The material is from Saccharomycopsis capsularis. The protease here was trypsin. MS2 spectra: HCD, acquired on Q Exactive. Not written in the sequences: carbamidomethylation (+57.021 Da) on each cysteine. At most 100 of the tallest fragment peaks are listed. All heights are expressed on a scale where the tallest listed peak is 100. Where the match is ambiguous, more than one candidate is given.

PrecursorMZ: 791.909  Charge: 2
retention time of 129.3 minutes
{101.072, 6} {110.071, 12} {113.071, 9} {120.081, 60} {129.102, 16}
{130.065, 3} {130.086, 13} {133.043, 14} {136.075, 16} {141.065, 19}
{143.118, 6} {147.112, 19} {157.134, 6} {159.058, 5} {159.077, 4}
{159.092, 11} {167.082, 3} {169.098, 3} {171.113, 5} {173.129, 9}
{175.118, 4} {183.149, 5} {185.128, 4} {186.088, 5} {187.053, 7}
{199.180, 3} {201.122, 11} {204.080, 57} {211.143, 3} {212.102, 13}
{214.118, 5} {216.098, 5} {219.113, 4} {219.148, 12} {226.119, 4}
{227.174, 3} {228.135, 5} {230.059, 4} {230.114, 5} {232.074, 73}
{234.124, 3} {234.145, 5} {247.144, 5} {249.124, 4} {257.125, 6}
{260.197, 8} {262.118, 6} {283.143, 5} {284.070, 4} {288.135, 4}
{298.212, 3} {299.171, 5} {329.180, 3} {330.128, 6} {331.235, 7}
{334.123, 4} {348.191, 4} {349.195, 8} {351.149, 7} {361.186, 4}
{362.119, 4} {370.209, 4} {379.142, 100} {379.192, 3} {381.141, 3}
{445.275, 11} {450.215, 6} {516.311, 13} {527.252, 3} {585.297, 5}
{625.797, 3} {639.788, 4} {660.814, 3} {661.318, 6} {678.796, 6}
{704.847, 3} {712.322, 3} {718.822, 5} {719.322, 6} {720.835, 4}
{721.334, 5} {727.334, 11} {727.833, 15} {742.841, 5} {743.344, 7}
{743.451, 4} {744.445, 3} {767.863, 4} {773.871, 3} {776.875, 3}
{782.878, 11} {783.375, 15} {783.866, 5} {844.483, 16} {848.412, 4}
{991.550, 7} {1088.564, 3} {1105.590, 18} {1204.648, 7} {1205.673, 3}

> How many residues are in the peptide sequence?
14 residues in total.

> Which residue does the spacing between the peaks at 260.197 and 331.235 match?
Measured gap 71.038 versus residue mass 71.037: a match to alanine (A).

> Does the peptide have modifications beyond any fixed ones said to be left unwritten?
The answer is no.

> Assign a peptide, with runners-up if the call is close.
CAFVNFTNIANAIK
Conf.: 0.99

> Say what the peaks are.
b3	379.142
b2	232.074
F immonium	120.081
a2	204.080
y1	147.112
y10	1105.590
y1-H2O	129.102
y8	844.483
a1	133.043
y5	516.311
y1-NH3	130.086
FV-CO internal	219.148
y4	445.275
y2	260.197
y11	1204.648
a3	351.149
y3	331.235
y9	991.550
NF internal	262.118
ANA internal	257.125
IA-CO internal	157.134
NI internal	228.135
FV internal	247.144
AN internal	186.088
TN internal	216.098
VN internal	214.118
NIA internal	299.171
FVN internal	361.186
IANA internal	370.209
IA internal	185.128
AF internal	219.113
FT internal	249.124
NF-CO internal	234.124
TNI internal	329.180
y10-NH3	1088.564

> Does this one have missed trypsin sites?
None present.

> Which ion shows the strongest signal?
Peak at m/z 379.142, assigned b3: the first 3 residues (CAF), charge 1+.